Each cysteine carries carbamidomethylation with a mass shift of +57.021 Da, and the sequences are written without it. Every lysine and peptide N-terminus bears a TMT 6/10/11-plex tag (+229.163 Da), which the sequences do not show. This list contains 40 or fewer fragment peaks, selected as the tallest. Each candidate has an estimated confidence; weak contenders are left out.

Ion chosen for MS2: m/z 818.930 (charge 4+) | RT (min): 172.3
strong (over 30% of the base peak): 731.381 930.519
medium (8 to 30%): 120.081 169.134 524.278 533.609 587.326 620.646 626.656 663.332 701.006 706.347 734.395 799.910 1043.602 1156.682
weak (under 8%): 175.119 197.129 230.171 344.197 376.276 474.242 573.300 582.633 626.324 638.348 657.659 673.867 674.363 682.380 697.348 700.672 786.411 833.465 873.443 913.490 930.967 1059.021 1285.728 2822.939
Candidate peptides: {"DIESIRNFAADHFNQEILPVFLNANR": 0.99}
Matched intensity: 84%; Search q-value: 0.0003; Protein: Aspartate--tRNA ligase, mitochondrial (DARS2, Q6PI48); Residues: 383-408; Organism: Homo sapiens
What each peak is: imm. F = 120.081, int(PV-CO) = 169.134, y1 = 175.119, int(PV) = 197.129, intact tag = 230.171, int(PVF) = 344.197, y4 = 474.242, b12^3 = 533.609, b13^3 = 582.633, b3 = 587.326, b14^3 = 620.646, b9^2 = 638.348, b15^3 = 663.332, b10^2 = 673.867, b10^2+i = 674.363, b16^3 = 706.347, b11^2 = 731.381, y6 = 734.395, b12^2 = 799.910, y7 = 833.465, b13^2 = 873.443, y8-NH3 = 913.490, y8 = 930.519, y9 = 1043.602, b16^2 = 1059.021, y10 = 1156.682, y11 = 1285.728

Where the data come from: The sample was taken from Homo sapiens. Experimental condition: material: lung tissue; clinical group: never-smoker lung adenocarcinoma without EGFR or ALK alteration; extract: tryptic peptides, high-pH reversed-phase fraction, global proteome; fraction: 14. Digestion was done with trypsin. Setup: Q Exactive, HCD.